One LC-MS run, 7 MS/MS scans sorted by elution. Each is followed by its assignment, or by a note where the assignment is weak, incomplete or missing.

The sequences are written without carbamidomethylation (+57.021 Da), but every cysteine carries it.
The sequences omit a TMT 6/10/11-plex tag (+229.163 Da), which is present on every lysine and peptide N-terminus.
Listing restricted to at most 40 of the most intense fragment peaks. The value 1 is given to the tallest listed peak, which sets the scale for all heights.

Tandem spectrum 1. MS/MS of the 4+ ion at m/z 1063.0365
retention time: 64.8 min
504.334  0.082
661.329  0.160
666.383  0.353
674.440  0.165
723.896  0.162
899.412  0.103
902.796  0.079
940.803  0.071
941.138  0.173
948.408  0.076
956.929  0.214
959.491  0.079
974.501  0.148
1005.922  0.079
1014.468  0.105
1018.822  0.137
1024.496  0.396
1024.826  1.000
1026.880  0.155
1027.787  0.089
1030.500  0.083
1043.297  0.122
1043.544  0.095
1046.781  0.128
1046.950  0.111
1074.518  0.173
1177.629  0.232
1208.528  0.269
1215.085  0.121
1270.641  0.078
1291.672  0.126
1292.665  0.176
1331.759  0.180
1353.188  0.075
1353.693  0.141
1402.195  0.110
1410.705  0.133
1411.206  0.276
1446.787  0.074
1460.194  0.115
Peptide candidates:
1. LTEQEENGTKESS[Phospho]EETKDDKPEENEK - doubtful, 20%
2. LTEQEENGTKES[Phospho]SEETKDDKPEENEK - doubtful, 20%
3. LTEQEENGT[Phospho]KESSEETKDDKPEENEK - doubtful, 5%
4. LTEQEENGTKESSEET[Phospho]KDDKPEENEK - doubtful, 5%
The doubt is over which residue is modified.
Peak labels for the leading candidate: 974.501 y6 | 1331.759 y7 | 666.383 y7++ | 1446.787 y8 | 723.896 y8++ | 959.491 b6 | 1353.188 b18-H3PO4++ | 1410.705 b19-H3PO4++ | 1353.693 b18-H3PO4++ 13C | 1411.206 b19-H3PO4++ 13C

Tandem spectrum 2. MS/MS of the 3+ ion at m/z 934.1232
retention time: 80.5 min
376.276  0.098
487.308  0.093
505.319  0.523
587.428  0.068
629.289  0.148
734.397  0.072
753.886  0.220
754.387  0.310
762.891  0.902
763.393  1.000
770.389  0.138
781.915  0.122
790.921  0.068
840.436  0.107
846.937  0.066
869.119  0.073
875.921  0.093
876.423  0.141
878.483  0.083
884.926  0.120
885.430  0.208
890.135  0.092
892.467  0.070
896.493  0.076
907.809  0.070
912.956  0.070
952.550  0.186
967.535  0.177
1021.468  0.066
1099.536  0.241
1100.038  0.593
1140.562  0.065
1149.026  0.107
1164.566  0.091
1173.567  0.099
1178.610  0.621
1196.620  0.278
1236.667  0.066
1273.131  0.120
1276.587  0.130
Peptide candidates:
1. KYS[Phospho]DEDIRDEDYIDEK - fairly confident, 90%
Peak labels: 376.276 y1 | 505.319 y2 | 896.493 y5 | 1140.562 y7 | 762.891 y10++ | 884.926 y12++ | 587.428 b1 | 1276.587 b6 | 487.308 y2-H2O | 878.483 y5-H2O | 753.886 y10-H2O++ | 875.921 y12-H2O++ | 1178.610 b6-H3PO4 | 781.915 b9-H3PO4++ | 1099.536 b14-H3PO4++ | 754.387 y10-H2O++ 13C | 763.393 y10++ 13C | 876.423 y12-H2O++ 13C | 885.430 y12++ 13C | 1100.038 b14-H3PO4++ 13C

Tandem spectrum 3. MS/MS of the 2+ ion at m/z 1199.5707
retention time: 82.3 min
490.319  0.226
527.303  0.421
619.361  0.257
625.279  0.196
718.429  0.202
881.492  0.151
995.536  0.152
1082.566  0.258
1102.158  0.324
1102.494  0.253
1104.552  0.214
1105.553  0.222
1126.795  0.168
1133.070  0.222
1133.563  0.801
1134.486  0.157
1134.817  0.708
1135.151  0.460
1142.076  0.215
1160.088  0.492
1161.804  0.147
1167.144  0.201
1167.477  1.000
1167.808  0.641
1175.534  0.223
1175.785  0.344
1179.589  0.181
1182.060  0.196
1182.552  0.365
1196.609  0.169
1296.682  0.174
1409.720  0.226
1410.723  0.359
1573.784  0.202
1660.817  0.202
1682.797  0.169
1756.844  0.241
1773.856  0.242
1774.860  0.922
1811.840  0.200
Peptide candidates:
1. S[Phospho]LDNSYNVNSNYVENK - confident, 99%
Peak labels: 490.319 y2 | 619.361 y3 | 718.429 y4 | 881.492 y5 | 995.536 y6 | 1082.566 y7 | 1196.609 y8 | 1409.720 y10 | 1773.856 y13 | 625.279 b3 | 1179.589 y8-NH3 | 1756.844 y13-NH3 | 527.303 b3-H3PO4 | 1104.552 b8-H3PO4 | 1105.553 b8-H3PO4 13C | 1410.723 y10 13C

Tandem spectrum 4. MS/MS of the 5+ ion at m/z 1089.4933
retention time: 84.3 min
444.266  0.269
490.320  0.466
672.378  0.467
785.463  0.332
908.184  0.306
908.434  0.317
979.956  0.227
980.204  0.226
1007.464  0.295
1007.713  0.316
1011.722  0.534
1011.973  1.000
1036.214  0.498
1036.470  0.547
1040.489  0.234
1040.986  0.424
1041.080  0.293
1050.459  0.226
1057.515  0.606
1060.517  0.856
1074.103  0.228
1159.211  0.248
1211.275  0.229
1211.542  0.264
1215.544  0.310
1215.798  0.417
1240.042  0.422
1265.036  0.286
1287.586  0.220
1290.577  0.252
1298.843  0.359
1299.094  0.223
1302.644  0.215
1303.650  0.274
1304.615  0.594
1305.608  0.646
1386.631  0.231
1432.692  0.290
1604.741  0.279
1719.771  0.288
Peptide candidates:
1. VDVELCDIEEGDDHNEEANDEVEEKS[Phospho]KEDNNENNNDNK - tentative, 60%
Peak labels: 490.320 y2 | 1304.615 y9 | 444.266 b2 | 672.378 b4 | 785.463 b5 | 1060.517 b7 | 1302.644 b9 | 1287.586 y9-NH3 | 1303.650 b9 13C | 1305.608 y9 13C

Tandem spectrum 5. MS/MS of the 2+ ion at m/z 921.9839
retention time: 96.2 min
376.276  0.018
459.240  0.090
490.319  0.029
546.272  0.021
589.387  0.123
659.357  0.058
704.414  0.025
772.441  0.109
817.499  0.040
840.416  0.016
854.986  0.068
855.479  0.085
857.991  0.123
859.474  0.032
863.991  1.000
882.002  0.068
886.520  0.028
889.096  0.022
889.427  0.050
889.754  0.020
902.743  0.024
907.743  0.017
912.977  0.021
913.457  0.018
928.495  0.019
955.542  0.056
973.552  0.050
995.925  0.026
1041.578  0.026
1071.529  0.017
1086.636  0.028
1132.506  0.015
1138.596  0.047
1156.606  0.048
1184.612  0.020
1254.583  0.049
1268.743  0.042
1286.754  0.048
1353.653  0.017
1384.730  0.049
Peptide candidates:
1. NDSIISS[Phospho]LDVNK - confident, 98%
Peak labels: 376.276 y1 | 490.319 y2 | 589.387 y3 | 704.414 y4 | 817.499 y5 | 1071.529 y7 | 1184.612 y8 | 1384.730 y10 | 459.240 b2 | 546.272 b3 | 659.357 b4 | 772.441 b5 | 859.474 b6 | 1254.583 b9 | 1353.653 b10 | 886.520 y6-H3PO4 | 973.552 y7-H3PO4 | 1086.636 y8-H3PO4 | 1286.754 y10-H3PO4 | 928.495 b7-H3PO4 | 1041.578 b8-H3PO4 | 1156.606 b9-H3PO4 | 912.977 p-H2O++

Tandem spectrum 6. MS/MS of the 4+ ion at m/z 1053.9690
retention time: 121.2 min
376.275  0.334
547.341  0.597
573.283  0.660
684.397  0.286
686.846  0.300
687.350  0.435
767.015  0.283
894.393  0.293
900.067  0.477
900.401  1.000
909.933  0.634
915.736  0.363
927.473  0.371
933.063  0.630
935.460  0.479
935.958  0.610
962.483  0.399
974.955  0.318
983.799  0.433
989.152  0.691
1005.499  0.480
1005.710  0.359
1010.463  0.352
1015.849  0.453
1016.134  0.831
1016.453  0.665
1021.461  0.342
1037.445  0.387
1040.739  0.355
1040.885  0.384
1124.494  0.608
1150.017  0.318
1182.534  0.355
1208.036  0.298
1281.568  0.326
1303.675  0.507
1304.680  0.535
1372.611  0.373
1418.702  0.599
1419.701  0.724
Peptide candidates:
1. NNDIFEILDDHFDEDS[Phospho]DRPEDMNSINEHGNK - fairly confident, 85%
Peak labels: 376.275 y1 | 547.341 y3 | 684.397 y4 | 686.846 y10++ | 935.460 y14++ | 573.283 b3 | 962.483 b6 | 1303.675 b9 | 1418.702 b10 | 687.350 y10++ 13C | 935.958 y14++ 13C | 1304.680 b9 13C | 1419.701 b10 13C

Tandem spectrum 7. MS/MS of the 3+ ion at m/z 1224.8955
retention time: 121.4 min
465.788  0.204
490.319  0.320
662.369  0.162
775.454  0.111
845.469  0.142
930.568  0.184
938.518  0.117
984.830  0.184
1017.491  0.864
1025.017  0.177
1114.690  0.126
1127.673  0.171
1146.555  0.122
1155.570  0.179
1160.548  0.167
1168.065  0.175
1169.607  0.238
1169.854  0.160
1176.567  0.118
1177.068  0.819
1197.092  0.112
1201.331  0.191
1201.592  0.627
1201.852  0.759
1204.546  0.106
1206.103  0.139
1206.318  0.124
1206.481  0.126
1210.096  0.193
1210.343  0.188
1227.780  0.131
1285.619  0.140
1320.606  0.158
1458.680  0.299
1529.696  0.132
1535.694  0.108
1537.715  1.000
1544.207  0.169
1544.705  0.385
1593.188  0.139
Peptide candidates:
1. LKDDALLYS[Phospho]NDDEDEDEGCYLGNNK - tentative, 50%
2. LKDDALLYSNDDEDEDEGCY[Phospho]LGNNK - doubtful, 10%
The doubt is over which residue is modified.
Peak labels for the leading candidate: 490.319 y2 | 930.568 b4 | 465.788 b4++ | 1114.690 b6 | 1227.780 b7 | 1146.555 b16-H3PO4++

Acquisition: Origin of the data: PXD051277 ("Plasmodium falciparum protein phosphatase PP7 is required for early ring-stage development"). The sample was sourced from Plasmodium falciparum 3D7. Saponin-lysed schizont pellets, urea lysis, LysC/trypsin digestion, TMT10plex labelling and pooling, SMOAC (TiO2 then Fe-NTA) phosphopeptide enrichment, basic reversed-phase fractionation; Orbitrap Eclipse with HCD MS2 or SPS-MS3 acquisition. The sample: strain: 3D7 DiCre PP7-HA:loxP; material: schizonts (saponin-lysed parasite pellet); medium: RPMI 1640 with Albumax II in human erythrocytes; extract: SMOAC phosphopeptide enrichment, basic reversed-phase fractionation; tmt channels: vehicle (DMSO) vs rapamycin-induced PP7 disruption, 5 each; fraction: fraction 4. enzyme=trypsin. Fragmentation by CID; spectra measured on Orbitrap Eclipse.